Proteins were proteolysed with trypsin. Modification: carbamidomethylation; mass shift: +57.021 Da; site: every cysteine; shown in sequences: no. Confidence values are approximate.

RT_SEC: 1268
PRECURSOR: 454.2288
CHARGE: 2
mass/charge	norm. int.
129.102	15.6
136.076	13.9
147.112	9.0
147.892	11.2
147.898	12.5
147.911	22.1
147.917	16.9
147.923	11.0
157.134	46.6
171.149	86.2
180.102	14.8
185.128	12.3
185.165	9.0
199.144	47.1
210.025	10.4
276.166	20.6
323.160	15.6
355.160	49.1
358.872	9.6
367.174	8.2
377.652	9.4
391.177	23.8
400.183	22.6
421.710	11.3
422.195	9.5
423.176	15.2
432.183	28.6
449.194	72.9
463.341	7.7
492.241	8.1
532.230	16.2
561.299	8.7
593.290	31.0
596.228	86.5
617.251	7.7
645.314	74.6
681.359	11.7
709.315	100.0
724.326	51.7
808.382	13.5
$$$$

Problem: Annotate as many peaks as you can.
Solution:
* 449.194 = y4
* 596.228 = y5
* 709.315 = y6
* 355.160 = y6^2+
* 808.382 = y7
* 199.144 = b2
* 532.230 = y5-CH4SO
* 645.314 = y6-CH4SO
* 323.160 = y6-CH4SO^2+
* 171.149 = a2

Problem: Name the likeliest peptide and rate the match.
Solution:
#1 VVIM(ox)GCGR - 0.99

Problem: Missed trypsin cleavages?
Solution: It has none.

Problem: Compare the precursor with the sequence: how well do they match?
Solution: The error is +1.7 ppm, given a calculated m/z of 454.2280.

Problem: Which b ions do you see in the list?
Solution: b2.